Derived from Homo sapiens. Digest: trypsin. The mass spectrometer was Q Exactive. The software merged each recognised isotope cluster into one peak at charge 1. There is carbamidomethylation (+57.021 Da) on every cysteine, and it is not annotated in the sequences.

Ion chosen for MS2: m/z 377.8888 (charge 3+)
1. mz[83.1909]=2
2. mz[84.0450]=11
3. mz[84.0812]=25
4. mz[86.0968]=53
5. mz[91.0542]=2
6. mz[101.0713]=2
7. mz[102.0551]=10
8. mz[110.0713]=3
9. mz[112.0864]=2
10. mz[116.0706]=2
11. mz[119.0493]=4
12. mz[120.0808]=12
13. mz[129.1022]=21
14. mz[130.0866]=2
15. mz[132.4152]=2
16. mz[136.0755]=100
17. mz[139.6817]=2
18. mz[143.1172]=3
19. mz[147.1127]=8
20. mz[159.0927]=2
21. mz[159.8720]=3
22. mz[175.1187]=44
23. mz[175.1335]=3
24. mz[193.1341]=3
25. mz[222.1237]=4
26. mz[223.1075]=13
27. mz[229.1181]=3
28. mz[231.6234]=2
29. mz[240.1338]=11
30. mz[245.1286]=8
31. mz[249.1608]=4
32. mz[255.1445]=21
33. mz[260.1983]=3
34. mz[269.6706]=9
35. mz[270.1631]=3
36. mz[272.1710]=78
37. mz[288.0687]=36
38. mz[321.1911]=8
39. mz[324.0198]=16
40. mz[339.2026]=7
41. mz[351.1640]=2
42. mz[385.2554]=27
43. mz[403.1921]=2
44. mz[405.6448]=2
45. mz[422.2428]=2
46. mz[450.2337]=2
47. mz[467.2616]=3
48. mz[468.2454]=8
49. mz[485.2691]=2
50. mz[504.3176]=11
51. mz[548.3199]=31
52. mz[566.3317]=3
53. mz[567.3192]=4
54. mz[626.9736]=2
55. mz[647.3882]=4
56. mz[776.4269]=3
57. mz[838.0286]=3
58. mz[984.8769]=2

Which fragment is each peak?
  175.12 y1+
  272.17 y2+
  385.26 y3+
  193.13 y3++
  548.32 y4+
  647.39 y5+
  776.43 y6+
  485.27 b4+
  255.14 y2-NH3+
  240.13 b2-NH3+
  120.08 b2-H2O++
  339.20 b3-NH3+
  467.26 b4-H2O+
  468.25 b4-NH3+
  566.33 b5-H2O+
  567.32 b5-NH3+
  101.07 a1+
  229.12 internal-VE
  84.05 immonium E-H2O
  84.08 immonium K-NH3
  86.10 immonium L/I
  102.06 immonium E
  112.09 immonium R-NH3
  136.08 immonium Y

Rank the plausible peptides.
QKVEVYLPR (firm, 99%)

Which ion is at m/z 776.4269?
Identity of m/z 776.4269: y6+ - the last 6 residues (EVYLPR), charge 1+.

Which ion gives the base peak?
m/z 136.0755 is immonium Y: the immonium ion of tyrosine.

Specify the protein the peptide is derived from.
Neuroserpin (SERPINI1, Q99574), residues 286 to 294.